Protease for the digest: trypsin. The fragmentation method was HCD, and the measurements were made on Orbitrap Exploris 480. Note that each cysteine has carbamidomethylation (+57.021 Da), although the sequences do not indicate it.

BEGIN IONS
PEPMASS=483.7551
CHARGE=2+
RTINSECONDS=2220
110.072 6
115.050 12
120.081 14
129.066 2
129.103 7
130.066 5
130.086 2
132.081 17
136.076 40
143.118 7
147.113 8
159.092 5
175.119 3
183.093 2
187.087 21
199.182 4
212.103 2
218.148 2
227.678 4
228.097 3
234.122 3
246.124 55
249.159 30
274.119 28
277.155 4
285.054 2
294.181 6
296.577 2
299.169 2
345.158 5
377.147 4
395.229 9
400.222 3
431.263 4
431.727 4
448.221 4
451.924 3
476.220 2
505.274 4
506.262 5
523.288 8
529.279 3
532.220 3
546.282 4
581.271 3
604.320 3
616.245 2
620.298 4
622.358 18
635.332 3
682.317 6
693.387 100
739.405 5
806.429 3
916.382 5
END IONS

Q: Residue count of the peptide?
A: 8 amino acid residues.

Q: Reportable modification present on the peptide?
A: The answer is no.

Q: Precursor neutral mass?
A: Evaluating 2 × (m/z − 1.00728) gives 965.496 Da.

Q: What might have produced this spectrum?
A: SWAVQTFK, 99%

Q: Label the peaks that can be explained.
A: y1 (147.11), y2 (294.18), y3 (395.23), y4 (523.29), y5 (622.36), y6 (693.39), b2 (274.12), b3 (345.16), y1-H2O (129.10), y1-NH3 (130.09), y2-NH3 (277.16), y4-H2O (505.27), y4-NH3 (506.26), y7-NH3 2+ (431.73), a2 (246.12), internal AVQ (299.17), internal AVQT (400.22), Imm-F (120.08), Imm-W (159.09)

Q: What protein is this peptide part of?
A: Nitric oxide synthase, inducible (NOS2, P35228), residues 671 to 678.